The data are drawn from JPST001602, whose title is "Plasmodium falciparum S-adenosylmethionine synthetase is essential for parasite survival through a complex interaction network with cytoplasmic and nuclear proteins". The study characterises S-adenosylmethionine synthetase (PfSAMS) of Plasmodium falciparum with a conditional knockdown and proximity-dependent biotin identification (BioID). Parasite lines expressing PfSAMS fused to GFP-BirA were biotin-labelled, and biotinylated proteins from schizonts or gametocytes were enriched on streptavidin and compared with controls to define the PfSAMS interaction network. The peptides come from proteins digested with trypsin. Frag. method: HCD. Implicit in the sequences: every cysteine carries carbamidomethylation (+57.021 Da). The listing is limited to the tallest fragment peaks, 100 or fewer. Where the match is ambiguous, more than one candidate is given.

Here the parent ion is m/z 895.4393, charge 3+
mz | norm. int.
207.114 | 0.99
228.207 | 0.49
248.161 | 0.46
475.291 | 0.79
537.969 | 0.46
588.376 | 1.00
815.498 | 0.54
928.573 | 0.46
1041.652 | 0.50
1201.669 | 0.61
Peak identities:
y(2) +TK 248.161
y(4) +NI 475.291
y(5) +L 588.376
y(7) +NI 815.498
y(8) +L 928.573
y(9) +L 1041.652
a(2) 207.114
Match: SFDKDDESQMNVSCLLNILNITK (prob. 0.90)
Precursor error: +4.7 ppm
Intensity explained: 75%
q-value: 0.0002